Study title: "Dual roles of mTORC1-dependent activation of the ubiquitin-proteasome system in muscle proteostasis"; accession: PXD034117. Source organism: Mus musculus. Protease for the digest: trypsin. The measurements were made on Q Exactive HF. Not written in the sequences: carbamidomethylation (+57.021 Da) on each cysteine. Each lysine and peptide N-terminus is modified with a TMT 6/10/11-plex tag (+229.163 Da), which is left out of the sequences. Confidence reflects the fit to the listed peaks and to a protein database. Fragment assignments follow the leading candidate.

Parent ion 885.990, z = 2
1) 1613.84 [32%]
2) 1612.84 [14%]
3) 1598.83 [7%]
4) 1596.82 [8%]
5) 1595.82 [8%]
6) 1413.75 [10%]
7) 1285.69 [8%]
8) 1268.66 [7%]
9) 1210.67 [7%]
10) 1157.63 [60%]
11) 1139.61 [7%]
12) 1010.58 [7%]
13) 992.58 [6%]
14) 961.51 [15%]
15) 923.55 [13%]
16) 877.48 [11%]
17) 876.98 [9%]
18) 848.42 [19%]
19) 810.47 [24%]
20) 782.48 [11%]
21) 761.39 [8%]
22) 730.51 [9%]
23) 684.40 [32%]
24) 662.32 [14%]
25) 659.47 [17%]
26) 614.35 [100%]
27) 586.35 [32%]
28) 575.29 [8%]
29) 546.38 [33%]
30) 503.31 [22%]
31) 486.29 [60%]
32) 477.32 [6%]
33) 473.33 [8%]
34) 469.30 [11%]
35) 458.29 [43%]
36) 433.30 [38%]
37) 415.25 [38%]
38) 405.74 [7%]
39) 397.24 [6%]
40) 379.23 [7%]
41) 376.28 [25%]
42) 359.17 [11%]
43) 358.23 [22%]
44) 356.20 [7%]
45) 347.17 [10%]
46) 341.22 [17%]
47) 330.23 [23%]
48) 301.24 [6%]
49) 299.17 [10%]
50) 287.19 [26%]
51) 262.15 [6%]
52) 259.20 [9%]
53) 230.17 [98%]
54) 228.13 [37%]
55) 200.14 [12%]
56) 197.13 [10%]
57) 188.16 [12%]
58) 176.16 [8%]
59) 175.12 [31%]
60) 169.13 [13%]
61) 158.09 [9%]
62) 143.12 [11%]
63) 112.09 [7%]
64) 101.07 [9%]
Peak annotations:
ion	m/z
b5	614.35
tag ion	230.17
y11	1157.63
b4	486.29
a4	458.29
b3	415.25
a5	586.35
y1	175.12
b1	287.19
b7	810.47
a2	330.23
b2	358.23
y8	848.42
y9	961.51
y6	662.32
b8	923.55
internal-PV-28	169.13
y3-17	359.17
a7	782.48
parent-17^2+	877.48
internal-PV	197.13
y14	1413.75
y1-17	158.09
a1	259.20
parent-18^2+	876.98
Q immonium	101.07
y5	575.29
y12	1285.69
y7	761.39
R-17 immonium	112.09
b9	1010.58
y11-18	1139.61
y12-17	1268.66
b9-18	992.58
y2	262.15
b3-18	397.24
Candidates, best first: {"GAGAQPVLSVSAQNSR": "very high"}
Chemical formula: C71[13C]4H128N23[15N]O25
Monoisotopic mass: 1769.9587 Da
Explained intensity: 65%
Bonds covered: 12 of 15
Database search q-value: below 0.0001
Protein match: Proline rich basic protein 1 (Prob1, A0A087WR45)
Residues: 63-78
Taxon: Mus musculus
Measured neutral mass: 1769.965 Da
Residues whose order the peaks leave open: P6-V7, A12-N14